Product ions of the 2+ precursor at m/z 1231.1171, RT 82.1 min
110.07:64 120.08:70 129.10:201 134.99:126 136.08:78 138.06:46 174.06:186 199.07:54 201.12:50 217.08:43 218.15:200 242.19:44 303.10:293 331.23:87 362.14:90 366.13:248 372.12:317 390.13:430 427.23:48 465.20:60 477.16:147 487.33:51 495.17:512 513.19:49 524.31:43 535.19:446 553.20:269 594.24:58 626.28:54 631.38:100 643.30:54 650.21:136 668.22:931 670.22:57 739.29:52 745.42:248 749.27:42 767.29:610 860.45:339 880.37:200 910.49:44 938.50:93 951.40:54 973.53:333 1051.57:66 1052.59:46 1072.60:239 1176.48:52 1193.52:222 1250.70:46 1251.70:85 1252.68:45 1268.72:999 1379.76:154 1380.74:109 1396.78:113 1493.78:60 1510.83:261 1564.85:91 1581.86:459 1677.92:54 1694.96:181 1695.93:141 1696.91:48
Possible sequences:
  [+42.0106]-MESYDVIANQPVVIDNGSGVIKA (99%)
PTMs: acetylation on the N-terminus
Chemical formula: C107H173N27O37S
Error: -0.4 ppm
Cleavages seen: 18 of 22
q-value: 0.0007
Measured neutral mass: 2460.220 Da
Residues the ladder does not order: P11-V12, G17-S18, G19-V20, K22-A23
Annotation:
110.07 64 ?
120.08 70 ?
129.10 201 ?
134.99 126 ?
136.08 78 imm. Y
138.06 46 ?
174.06 186 b1
199.07 54 internal ES-H2O
201.12 50 y2-NH3
217.08 43 internal ES
218.15 200 y2
242.19 44 internal IK
303.10 293 b2
331.23 87 y3
362.14 90 a3
366.13 248 internal SYD
372.12 317 b3-H2O
390.13 430 b3
427.23 48 internal IANQ
465.20 60 internal SYDV
477.16 147 ?
487.33 51 y5
495.17 512 internal ESYD
513.19 49 ?
524.31 43 internal PVVID
535.19 446 b4-H2O
553.20 269 b4
594.24 58 ?
626.28 54 ?
631.38 100 y7
643.30 54 ?
650.21 136 b5-H2O
668.22 931 b5
670.22 57 ?
739.29 52 ?
745.42 248 y8
749.27 42 ?
767.29 610 b6
860.45 339 y9
880.37 200 b7
910.49 44 ?
938.50 93 ?
951.40 54 b8
973.53 333 y10
1051.57 66 ?
1052.59 46 ?
1072.60 239 y11
1176.48 52 b10-NH3
1193.52 222 b10
1250.70 46 ?
1251.70 85 y13-NH3
1252.68 45 ?
1268.72 999 y13
1379.76 154 y14-NH3
1380.74 109 ?
1396.78 113 y14
1493.78 60 ?
1510.83 261 y15
1564.85 91 y16-NH3
1581.86 459 y16
1677.92 54 y17-NH3
1694.96 181 y17
1695.93 141 ?
1696.91 48 ?

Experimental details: Species listed for the study: Escherichia coli and Homo sapiens. Digestion enzyme: none used. Mass spectrometer: Orbitrap Exploris 480. Fragmentation method: HCD.